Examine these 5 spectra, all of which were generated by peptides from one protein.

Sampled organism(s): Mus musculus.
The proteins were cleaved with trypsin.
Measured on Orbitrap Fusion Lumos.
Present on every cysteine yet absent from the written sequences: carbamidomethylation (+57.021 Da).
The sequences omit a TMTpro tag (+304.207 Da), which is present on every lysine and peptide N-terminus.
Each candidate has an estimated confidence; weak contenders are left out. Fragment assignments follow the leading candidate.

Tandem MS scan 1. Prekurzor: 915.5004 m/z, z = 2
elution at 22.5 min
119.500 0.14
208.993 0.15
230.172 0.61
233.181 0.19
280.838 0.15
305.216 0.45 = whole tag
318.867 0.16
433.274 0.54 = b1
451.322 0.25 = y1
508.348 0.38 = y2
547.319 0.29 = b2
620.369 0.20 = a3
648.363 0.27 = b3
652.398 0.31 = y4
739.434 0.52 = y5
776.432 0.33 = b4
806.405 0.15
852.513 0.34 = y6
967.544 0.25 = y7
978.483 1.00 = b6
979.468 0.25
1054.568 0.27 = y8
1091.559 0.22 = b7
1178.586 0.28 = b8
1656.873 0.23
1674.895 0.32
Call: QNTQSDISGSGK - very high

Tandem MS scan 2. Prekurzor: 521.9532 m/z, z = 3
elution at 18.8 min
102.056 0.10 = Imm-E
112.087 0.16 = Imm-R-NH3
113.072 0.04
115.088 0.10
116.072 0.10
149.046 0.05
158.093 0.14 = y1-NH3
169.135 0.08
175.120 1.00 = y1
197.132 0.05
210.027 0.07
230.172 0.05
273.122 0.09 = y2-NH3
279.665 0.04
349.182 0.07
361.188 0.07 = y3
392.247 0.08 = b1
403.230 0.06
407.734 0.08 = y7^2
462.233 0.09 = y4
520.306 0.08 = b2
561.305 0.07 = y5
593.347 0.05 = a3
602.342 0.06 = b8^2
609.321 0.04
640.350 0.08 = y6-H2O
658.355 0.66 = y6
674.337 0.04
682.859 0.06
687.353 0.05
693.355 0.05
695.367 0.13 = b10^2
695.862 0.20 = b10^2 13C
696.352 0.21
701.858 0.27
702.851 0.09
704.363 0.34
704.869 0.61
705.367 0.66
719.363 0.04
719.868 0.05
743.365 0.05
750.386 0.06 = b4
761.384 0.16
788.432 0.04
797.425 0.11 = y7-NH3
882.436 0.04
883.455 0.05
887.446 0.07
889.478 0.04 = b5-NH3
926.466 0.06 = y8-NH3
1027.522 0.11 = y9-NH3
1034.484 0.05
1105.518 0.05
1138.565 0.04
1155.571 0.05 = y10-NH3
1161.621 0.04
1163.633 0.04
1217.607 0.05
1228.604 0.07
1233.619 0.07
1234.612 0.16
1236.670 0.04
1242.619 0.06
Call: SQTERPVTADR - very high

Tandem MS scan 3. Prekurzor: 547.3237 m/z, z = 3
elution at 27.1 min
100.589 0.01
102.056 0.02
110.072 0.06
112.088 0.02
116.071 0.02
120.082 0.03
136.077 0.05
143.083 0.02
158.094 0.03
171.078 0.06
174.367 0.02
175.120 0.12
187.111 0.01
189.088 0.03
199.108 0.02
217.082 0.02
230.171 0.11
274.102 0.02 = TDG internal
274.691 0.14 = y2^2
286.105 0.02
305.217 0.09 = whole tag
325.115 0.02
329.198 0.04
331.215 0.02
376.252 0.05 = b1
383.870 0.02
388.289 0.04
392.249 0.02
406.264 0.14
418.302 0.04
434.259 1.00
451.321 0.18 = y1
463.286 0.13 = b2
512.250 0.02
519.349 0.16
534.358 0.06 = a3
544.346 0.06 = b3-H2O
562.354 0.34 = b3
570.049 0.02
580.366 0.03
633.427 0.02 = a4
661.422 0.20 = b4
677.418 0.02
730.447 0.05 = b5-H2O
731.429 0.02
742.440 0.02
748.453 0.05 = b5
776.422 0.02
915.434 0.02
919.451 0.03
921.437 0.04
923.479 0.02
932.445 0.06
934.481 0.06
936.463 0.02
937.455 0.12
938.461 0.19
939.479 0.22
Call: ASVVSTDGAPK - very high

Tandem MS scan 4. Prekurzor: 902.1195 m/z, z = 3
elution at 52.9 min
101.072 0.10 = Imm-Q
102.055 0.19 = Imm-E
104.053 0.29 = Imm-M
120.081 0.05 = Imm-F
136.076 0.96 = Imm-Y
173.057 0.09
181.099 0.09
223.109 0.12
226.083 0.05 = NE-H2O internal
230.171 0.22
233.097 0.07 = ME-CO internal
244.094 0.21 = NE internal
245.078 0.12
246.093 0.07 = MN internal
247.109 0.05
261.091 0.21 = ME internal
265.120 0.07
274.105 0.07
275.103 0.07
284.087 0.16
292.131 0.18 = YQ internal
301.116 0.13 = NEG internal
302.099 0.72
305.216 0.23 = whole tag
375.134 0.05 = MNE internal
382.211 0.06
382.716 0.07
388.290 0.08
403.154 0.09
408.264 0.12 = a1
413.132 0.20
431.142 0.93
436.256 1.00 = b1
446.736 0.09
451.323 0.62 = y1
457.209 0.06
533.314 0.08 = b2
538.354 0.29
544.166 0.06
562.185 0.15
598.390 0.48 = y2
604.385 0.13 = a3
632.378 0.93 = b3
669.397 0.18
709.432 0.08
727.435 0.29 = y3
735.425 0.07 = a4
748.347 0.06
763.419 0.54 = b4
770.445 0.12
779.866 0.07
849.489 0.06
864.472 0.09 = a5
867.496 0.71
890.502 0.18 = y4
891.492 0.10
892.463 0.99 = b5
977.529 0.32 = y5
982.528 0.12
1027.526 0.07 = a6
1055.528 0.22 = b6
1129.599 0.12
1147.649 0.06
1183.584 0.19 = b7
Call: MPVMEYQMNEGISYEFK - very high

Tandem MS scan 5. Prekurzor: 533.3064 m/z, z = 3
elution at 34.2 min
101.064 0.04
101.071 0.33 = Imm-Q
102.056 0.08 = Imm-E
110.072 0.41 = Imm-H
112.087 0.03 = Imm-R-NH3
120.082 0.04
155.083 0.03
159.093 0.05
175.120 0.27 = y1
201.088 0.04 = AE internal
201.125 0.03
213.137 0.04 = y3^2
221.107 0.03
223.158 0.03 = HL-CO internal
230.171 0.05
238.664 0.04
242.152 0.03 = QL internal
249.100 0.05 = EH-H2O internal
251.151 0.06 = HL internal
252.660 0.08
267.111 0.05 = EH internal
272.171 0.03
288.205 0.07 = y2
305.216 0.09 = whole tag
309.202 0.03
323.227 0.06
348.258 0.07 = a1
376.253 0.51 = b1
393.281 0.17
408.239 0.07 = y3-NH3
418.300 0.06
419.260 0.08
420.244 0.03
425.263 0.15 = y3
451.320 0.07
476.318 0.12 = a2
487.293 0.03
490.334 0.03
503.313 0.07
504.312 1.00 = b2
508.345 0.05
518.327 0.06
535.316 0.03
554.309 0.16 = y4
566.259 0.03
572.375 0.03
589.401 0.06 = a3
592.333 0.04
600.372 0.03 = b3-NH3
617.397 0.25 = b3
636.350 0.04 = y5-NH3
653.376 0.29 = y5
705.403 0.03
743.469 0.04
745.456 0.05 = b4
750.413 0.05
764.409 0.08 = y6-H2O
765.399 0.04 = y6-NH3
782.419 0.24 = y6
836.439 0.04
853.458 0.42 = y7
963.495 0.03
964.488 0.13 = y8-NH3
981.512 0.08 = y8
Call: AQLQAEVEHLR - very high

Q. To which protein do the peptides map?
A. Signal-induced proliferation-associated 1-like protein 1 (Sipa1l1, Q8C0T5).